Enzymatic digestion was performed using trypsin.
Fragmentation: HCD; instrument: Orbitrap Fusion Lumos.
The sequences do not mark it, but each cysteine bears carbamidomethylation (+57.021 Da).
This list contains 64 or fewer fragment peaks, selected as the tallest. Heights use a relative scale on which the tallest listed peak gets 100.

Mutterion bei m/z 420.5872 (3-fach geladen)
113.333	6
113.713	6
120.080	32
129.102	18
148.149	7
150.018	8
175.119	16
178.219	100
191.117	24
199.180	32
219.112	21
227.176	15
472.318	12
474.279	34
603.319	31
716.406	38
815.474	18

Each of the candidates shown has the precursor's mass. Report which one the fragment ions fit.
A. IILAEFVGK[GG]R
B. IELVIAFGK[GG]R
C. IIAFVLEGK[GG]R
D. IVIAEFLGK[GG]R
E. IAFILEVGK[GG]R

C. Matched b and y fragment ions: 3 for A, 2 for B, 6 for C, 2 for D and 3 for E.

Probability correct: 99%
Fragment matches: {"175.119": "y1", "474.279": "y3", "603.319": "y4", "716.406": "y5", "815.474": "y6", "227.176": "b2", "199.180": "a2", "191.117": "internal-AF-CO", "219.112": "internal-AF", "120.080": "immonium F"}